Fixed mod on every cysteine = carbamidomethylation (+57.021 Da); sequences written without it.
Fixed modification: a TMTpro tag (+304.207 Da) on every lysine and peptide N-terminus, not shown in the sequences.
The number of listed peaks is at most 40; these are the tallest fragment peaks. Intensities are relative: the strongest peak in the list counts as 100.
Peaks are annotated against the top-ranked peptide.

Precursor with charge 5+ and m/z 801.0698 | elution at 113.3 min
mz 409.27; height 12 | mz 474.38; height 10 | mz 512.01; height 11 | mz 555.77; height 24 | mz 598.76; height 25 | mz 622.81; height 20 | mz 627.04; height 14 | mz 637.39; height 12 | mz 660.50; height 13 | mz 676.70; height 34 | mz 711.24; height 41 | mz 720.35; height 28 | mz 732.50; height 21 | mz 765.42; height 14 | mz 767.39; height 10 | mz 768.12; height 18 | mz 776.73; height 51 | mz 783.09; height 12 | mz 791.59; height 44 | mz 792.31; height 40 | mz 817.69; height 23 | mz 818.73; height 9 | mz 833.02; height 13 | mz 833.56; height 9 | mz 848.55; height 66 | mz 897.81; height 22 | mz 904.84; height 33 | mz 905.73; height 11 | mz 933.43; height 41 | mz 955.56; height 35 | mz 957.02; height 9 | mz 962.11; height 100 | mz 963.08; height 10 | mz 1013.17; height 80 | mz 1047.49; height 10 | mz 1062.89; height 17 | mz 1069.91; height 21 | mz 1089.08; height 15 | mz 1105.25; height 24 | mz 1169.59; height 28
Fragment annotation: 409.27 = y4(2+); 791.59 = y11(2+); 904.84 = y13(2+); 955.56 = y14(2+); 637.39 = y14(3+); 1169.59 = y18(2+); 627.04 = b7(2+); 676.70 = b8(2+); 776.73 = b10(2+); 833.02 = b11(2+); 897.81 = b12(2+); 933.43 = b13(2+); 1047.49 = b15(2+); 817.69 = y4 or y19(3+)
Best match: KEGNASGVSLLEALDTILPPTRPTDKPLR
Est. probability: 0.90
Alternatives: none in contention
Modifications: only the fixed ones
Elemental formula: C159[13C]21H305N41[15N]6O53
Precursor mass error: -0.4 ppm
Share of listed intensity explained: 36%
Bonds covered: 10 of 28
Protein match: Elongation factor 1-alpha 2 (Eef1a2, P62631)
Protein positions: 219-247
Neutral mass: 4000.313 Da

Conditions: The sample analysed here came from Mus musculus. Experimental condition: material: retina; mixed conditions: nine mouse strains at 4, 12 and 18 months, both sexes, plus pooled carrier channel. The proteins had been digested by trypsin. The spectra come from Orbitrap Eclipse, and fragmentation was by CID. Fragment tolerance: 0.5 m/z.